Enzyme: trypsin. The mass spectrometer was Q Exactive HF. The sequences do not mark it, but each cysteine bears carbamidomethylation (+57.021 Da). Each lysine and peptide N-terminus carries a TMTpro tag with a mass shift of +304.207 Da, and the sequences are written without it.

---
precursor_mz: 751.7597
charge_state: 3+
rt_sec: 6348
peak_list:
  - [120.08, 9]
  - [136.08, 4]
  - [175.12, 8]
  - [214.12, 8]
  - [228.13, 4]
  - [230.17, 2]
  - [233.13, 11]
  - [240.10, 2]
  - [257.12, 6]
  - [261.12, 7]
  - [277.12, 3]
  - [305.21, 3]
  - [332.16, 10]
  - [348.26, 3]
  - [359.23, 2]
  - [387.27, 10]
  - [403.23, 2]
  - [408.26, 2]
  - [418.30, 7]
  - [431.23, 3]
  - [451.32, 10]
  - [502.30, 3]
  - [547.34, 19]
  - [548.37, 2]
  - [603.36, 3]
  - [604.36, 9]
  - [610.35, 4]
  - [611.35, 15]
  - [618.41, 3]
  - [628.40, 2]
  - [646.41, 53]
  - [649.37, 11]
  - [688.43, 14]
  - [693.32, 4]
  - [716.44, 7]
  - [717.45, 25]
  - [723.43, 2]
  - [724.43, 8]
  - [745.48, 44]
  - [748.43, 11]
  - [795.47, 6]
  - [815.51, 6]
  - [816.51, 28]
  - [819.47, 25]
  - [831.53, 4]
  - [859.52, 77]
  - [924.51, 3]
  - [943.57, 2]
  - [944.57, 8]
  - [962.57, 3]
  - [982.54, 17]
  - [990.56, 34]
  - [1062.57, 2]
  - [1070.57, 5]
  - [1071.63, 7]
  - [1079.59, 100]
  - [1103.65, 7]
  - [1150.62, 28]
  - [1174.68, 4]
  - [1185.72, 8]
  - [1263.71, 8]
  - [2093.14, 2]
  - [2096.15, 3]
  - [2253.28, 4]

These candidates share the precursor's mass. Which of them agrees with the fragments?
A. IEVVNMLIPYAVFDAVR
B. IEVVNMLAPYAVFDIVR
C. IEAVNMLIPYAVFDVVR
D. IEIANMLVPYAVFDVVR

IEVVNMLAPYAVFDIVR, choice B. Number of matched b and y ions: 10 for A, 18 for B, 5 for C and 4 for D.

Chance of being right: 0.99
Ions assigned: 120.08 = imm F; 136.08 = imm Y; 175.12 = y1; 214.12 = int(VN); 233.13 = int(PY-CO); 261.12 = int(PY); 305.21 = tag ion; 332.16 = int(APY); 387.27 = y3; 418.30 = b1; 431.23 = int(PYAV); 502.30 = y4; 547.34 = b2; 618.41 = a3; 628.40 = b3-H2O; 646.41 = b3; 649.37 = y5; 693.32 = int(PYAVFD); 745.48 = b4; 748.43 = y6; 819.47 = y7; 831.53 = a5; 859.52 = b5; 962.57 = a6; 982.54 = y8; 990.56 = b6; 1062.57 = y9-NH3; 1079.59 = y9; 1103.65 = b7; 1150.62 = y10; 1174.68 = b8; 1263.71 = y11